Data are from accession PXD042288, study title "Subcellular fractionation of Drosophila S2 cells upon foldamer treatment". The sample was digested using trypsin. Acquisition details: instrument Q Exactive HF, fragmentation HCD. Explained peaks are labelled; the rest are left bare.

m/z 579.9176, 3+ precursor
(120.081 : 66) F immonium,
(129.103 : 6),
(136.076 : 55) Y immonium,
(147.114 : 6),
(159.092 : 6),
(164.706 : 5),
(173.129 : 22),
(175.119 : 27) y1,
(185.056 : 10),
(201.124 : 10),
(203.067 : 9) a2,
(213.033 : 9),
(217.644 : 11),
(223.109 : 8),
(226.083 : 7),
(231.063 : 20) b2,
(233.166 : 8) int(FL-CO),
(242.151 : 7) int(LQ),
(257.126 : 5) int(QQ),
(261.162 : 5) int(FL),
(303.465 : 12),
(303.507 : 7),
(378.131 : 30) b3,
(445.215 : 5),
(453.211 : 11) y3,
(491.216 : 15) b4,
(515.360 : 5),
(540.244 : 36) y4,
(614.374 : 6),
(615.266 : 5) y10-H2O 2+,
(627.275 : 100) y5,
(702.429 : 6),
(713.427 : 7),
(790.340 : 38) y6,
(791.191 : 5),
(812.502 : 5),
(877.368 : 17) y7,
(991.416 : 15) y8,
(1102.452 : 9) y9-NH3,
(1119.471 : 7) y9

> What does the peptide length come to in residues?
Length: 14 residues.

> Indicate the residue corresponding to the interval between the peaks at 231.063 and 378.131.
The observed gap, 147.068, agrees with the residue mass of phenylalanine (F), 147.068.

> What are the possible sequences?
DDFLQQNSYSSYDR
Reliability: 99%